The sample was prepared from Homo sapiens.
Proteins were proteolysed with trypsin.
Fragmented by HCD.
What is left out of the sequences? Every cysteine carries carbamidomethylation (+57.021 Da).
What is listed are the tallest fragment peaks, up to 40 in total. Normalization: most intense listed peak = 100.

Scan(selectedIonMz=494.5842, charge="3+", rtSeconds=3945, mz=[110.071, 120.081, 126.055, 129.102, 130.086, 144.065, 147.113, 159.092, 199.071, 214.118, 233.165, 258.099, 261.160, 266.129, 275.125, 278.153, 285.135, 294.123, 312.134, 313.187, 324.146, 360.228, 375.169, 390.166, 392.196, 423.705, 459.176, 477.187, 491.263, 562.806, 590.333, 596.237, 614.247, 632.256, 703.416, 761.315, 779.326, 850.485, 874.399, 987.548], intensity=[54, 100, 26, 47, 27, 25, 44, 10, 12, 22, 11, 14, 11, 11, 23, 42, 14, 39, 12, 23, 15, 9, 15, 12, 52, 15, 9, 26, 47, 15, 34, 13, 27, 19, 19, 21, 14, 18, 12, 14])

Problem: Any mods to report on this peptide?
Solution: Yes, modified as follows: acetylation on the N-terminus.

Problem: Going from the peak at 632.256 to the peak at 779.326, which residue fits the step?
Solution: Observed difference: 147.070. Matching residue: phenylalanine (F). Residue mass: 147.068.

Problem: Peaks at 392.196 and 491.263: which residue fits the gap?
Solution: The gap is 99.067, which matches valine (V), residue mass 99.068.

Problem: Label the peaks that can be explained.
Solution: {"147.113": "y1", "278.153": "y2", "392.196": "y3", "491.263": "y4", "590.333": "y5", "703.416": "y6", "850.485": "y7", "987.548": "y8", "562.806": "y9^2+", "632.256": "b4", "779.326": "b5", "390.166": "b5^2+", "129.102": "y1-18", "130.086": "y1-17", "375.169": "y3-17", "477.187": "b3-18", "614.247": "b4-18", "761.315": "b5-18", "874.399": "b6-18", "144.065": "a1", "214.118": "internal VN", "233.165": "internal FL-28", "261.160": "internal FL", "275.125": "internal HH", "285.135": "internal HF", "313.187": "internal VVN", "324.146": "internal WH", "360.228": "internal FLV", "110.071": "immonium H", "120.081": "immonium F", "159.092": "immonium W"}

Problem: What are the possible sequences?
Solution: [+42.0106]-EWHHFLVVNMK (0.99)

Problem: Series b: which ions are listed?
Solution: b4 and b5.